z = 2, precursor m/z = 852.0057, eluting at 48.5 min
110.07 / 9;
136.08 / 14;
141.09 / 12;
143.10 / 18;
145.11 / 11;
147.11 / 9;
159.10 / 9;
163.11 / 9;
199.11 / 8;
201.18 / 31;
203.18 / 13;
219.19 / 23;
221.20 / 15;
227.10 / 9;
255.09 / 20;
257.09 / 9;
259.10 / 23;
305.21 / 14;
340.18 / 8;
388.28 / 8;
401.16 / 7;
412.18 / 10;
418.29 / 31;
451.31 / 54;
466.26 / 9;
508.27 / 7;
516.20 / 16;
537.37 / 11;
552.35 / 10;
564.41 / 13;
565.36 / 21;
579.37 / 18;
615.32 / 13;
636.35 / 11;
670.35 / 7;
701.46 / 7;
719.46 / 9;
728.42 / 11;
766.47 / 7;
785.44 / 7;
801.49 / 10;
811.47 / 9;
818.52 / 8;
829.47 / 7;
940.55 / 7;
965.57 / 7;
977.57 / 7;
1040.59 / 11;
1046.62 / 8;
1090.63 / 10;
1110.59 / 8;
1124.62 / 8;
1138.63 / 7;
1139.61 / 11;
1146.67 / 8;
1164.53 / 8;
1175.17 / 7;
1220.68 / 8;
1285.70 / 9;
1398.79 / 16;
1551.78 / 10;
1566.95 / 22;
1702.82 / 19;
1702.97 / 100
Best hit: (+304.21)-LFYTFYLK(+304.21)
Estimated confidence: secure, 99%
Modified residues: an iTRAQ 8-plex tag on the N-terminus and an iTRAQ 8-plex tag on K8 | Theoretical neutral mass: 1701.9955 Da | Matched intensity: 22% | Bonds covered: 6 of 7 | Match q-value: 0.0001
Ions assigned:
110.07 / 9 [unknown];
136.08 / 14 [immonium Y];
141.09 / 12 [unknown];
143.10 / 18 [unknown];
145.11 / 11 [unknown];
147.11 / 9 [unknown];
159.10 / 9 [unknown];
163.11 / 9 [unknown];
199.11 / 8 [unknown];
201.18 / 31 [unknown];
203.18 / 13 [unknown];
219.19 / 23 [unknown];
221.20 / 15 [unknown];
227.10 / 9 [unknown];
255.09 / 20 [unknown];
257.09 / 9 [unknown];
259.10 / 23 [unknown];
305.21 / 14 [unknown];
340.18 / 8 [unknown];
388.28 / 8 [unknown];
401.16 / 7 [unknown];
412.18 / 10 [int FYT];
418.29 / 31 [b1+];
451.31 / 54 [y1+];
466.26 / 9 [unknown];
508.27 / 7 [unknown];
516.20 / 16 [unknown];
537.37 / 11 [a2+];
552.35 / 10 [unknown];
564.41 / 13 [unknown];
565.36 / 21 [b2+];
579.37 / 18 [unknown];
615.32 / 13 [unknown];
636.35 / 11 [unknown];
670.35 / 7 [unknown];
701.46 / 7 [unknown];
719.46 / 9 [unknown];
728.42 / 11 [b3+];
766.47 / 7 [unknown];
785.44 / 7 [unknown];
801.49 / 10 [unknown];
811.47 / 9 [b4-H2O+];
818.52 / 8 [unknown];
829.47 / 7 [b4+];
940.55 / 7 [unknown];
965.57 / 7 [unknown];
977.57 / 7 [unknown];
1040.59 / 11 [unknown];
1046.62 / 8 [unknown];
1090.63 / 10 [unknown];
1110.59 / 8 [unknown];
1124.62 / 8 [unknown];
1138.63 / 7 [y6+];
1139.61 / 11 [b6+];
1146.67 / 8 [unknown];
1164.53 / 8 [unknown];
1175.17 / 7 [unknown];
1220.68 / 8 [unknown];
1285.70 / 9 [y7+];
1398.79 / 16 [unknown];
1551.78 / 10 [unknown];
1566.95 / 22 [unknown];
1702.82 / 19 [unknown];
1702.97 / 100 [unknown]

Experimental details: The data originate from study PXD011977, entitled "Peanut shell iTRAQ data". Sample from Arachis hypogaea. Experimental condition: run type: fraction series; material: shell; extract: high-pH reversed-phase peptide fraction; itraq channels: mixed treatment conditions. Proteins were digested with trypsin. What were the spectra measured on? TripleTOF 5600.